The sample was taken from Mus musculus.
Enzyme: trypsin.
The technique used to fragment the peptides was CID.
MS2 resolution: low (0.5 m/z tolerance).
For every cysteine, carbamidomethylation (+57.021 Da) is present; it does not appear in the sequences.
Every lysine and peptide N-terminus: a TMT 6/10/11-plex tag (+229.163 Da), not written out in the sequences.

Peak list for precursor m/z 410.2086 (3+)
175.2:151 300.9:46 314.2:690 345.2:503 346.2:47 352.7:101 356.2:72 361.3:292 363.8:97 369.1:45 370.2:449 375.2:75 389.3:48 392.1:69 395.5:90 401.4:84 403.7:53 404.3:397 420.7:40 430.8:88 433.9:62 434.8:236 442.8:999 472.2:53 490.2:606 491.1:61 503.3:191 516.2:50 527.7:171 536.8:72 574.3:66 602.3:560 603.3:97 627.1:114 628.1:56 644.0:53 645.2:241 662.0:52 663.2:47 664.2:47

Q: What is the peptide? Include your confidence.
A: DTGVHEGER (0.99)

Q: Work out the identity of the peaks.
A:
| m/z | ion |
|---|---|
| 175.2 | y1 |
| 361.3 | y3 |
| 490.2 | y4 |
| 627.1 | y5 |
| 314.2 | y5 2+ |
| 363.8 | y6 2+ |
| 392.1 | y7 2+ |
| 442.8 | y8 2+ |
| 345.2 | b1 |
| 503.3 | b3 |
| 602.3 | b4 |
| 370.2 | b5 2+ |
| 434.8 | b6 2+ |
| 527.7 | b8 2+ |
| 404.3 | parent-H2O 3+ |
| 491.1 | y4 isotope |
| 603.3 | b4 isotope |
| 628.1 | y5 isotope |

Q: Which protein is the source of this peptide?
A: Ankyrin repeat and IBR domain-containing protein 1 (Ankib1, Q6ZPS6), residues 1022 to 1030.

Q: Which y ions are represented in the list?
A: y1, y3, y4, y5, y6, y7 and y8.